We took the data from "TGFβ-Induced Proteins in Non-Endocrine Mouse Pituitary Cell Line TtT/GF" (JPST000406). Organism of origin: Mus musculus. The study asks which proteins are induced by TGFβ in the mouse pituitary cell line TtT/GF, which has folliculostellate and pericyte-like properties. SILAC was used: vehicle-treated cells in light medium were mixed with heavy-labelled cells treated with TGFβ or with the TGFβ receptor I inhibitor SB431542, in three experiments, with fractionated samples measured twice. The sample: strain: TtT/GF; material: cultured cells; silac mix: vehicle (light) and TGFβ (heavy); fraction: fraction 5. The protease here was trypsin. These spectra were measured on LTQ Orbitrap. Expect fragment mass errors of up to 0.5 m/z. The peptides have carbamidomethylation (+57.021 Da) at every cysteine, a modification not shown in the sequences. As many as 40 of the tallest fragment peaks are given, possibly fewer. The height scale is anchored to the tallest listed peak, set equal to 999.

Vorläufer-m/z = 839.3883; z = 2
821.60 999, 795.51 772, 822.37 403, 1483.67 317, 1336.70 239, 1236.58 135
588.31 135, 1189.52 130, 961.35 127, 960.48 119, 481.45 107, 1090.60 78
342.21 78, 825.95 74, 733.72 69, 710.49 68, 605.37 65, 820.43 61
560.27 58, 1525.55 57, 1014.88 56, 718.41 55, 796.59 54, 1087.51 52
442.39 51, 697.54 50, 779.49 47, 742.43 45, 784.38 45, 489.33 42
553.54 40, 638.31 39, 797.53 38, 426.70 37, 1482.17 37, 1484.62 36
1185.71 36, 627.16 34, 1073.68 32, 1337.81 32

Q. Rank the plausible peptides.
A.
#1 GHFFVEDQIYCEK(+6) (confidence 99%)

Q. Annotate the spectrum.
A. y3 442.39 | y4 605.37 | y5 718.41 | y7 961.35 | y7 2+ 481.45 | y8 1090.60 | y9 1189.52 | y10 1336.70 | y11 1483.67 | y11 2+ 742.43 | b3 342.21 | b4 489.33 | b5 588.31 | b8 960.48 | b9 1073.68 | b10 1236.58 | b12 1525.55 | a5 560.27 | y10 isotope 1337.81 | y11 isotope 1484.62